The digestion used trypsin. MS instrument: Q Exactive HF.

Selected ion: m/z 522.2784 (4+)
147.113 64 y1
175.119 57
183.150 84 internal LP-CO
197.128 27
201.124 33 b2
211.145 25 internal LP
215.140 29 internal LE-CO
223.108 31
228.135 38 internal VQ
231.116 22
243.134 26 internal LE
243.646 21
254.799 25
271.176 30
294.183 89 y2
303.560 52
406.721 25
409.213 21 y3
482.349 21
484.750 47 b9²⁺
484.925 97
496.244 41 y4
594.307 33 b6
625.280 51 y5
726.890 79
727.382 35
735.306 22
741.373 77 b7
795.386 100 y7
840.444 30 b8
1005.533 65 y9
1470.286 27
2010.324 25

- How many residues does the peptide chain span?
  Peptide length = 19 residues.

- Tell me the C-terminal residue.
  Lysine, written K.

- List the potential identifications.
  LSHNAAFVQLPIGLESDFK [high]

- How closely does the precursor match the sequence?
  Calculated m/z 522.2796 implies an error of -2.4 ppm.

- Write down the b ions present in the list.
  b2, b6, b7, b8 and b9.